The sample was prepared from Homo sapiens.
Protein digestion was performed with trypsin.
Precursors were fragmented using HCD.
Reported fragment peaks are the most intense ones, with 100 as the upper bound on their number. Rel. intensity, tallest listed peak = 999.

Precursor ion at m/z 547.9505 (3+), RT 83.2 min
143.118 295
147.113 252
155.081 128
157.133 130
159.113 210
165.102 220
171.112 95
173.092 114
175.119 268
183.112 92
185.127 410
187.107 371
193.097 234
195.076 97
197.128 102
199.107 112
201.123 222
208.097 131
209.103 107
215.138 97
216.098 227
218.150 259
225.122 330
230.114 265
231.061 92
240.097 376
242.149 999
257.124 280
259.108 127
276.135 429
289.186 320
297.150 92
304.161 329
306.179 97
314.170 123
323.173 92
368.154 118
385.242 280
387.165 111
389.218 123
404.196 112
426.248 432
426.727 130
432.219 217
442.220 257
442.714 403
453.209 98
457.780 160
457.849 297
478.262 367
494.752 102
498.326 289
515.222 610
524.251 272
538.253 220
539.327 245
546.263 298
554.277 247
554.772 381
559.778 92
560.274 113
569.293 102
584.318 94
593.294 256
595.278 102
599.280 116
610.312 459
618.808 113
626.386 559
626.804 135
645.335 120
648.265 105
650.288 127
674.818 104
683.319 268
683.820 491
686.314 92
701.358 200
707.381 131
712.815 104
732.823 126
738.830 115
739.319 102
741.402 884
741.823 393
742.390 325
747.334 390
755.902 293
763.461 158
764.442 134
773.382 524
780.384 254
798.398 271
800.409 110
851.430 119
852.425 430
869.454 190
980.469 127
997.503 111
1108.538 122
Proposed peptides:
  LQFQQQQN[+0.9840]SIHAAK - moderate, 65%
  LQFQQQQ[+0.9840]NSIHAAK - very low, 30%
Protein match: Zinc finger CCCH domain-containing protein 14 (ZC3H14, Q6PJT7) | Organism: Homo sapiens
Peak identities for the first candidate:
147.11  y(1)
201.12  y(2)-NH3
218.15  y(2)
225.12  b(2)-NH3
242.15  b(2)
289.19  y(3)
389.22  b(3)
426.25  y(4)
453.21  internal N[+0.9840]SIH
539.33  y(5)
554.28  y(10)-H2O++
554.77  y(10)-NH3++
618.81  y(11)-NH3++
645.34  b(5)
741.40  y(7)
773.38  b(6)
851.43  y(8)-H2O
852.43  y(8)-NH3
869.45  y(8)
980.47  y(9)-NH3
997.50  y(9)
1108.54  y(10)-NH3